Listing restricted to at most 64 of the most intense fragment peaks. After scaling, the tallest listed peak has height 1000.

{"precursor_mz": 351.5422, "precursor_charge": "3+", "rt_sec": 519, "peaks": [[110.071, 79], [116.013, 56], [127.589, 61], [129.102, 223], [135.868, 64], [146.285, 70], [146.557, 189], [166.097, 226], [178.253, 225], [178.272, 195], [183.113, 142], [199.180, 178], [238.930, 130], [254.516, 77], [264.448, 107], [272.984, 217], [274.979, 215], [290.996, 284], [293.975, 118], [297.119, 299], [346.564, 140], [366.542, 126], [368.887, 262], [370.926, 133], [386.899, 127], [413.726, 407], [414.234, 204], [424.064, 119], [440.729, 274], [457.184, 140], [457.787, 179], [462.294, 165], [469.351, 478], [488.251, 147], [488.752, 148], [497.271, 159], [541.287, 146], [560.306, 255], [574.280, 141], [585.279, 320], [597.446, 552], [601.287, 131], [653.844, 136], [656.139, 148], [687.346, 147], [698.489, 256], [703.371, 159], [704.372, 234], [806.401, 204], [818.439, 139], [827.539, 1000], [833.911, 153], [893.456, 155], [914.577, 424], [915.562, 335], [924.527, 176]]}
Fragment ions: 601.287 -> y5, 413.726 -> y7 2+ +PK, 457.184 -> z4, 585.279 -> z5 +K, 469.351 -> c4, 597.446 -> c5 +K, 698.489 -> c6 +T, 827.539 -> c7 +E, 914.577 -> c8 +S, 457.787 -> c8 2+, 199.180 -> a2, 110.071 -> immonium H
Proposed peptide: LLPKKTESH
Match probability: 99%
Modifications: none; Elemental formula: C47H81N13O14; Monoisotopic mass: 1051.6026 Da; Explained intensity: 36%; Backbone bonds with an ion: 6 of 8; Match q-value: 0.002; Precursor neutral mass: 1051.605 Da

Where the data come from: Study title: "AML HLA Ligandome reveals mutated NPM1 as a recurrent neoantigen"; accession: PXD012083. Sample organism: Homo sapiens. Sample details: clinical group: acute myeloid leukemia; extract: HLA-bound peptides (immunoprecipitation). No digest: the peptides were measured without adding a protease. The experiment used EThcD for fragmentation.